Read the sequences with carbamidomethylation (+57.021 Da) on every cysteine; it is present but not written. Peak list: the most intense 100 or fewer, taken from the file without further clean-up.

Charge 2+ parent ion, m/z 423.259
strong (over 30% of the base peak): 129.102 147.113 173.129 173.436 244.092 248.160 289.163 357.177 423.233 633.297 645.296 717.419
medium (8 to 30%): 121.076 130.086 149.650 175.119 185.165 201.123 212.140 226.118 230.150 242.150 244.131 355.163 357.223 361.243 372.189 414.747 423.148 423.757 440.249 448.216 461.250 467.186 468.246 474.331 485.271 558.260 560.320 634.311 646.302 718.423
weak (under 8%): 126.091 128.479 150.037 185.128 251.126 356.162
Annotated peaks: 129.102 -> y1-H2O | 130.086 -> y1-NH3 | 147.113 -> y1 | 226.118 -> b2-H2O | 230.150 -> y2-H2O | 244.131 -> b2 | 248.160 -> y2 | 355.163 -> b3-NH3 | 357.177 -> internal-DQL | 361.243 -> y3 | 372.189 -> b3 | 414.747 -> p-NH3++ | 468.246 -> b4-NH3 | 474.331 -> y4 | 485.271 -> b4 | 717.419 -> y6 | 718.423 -> y6 13C
Peptide: KDQLITK
Estimated probability: 0.99
Modified residues: none | Theoretical neutral mass: 844.5018 Da | Share of listed intensity explained: 39% | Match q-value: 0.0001 | Observed mass: 844.503 Da | Order not shown by the fragments: none

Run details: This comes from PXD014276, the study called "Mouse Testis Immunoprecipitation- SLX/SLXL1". Organism of origin: Mus musculus. Conditions of this sample: material: testis lysate; treatment: SLX/SLXL1 antibody immunoprecipitation. Protease for the digest: trypsin. Precursors were fragmented using HCD.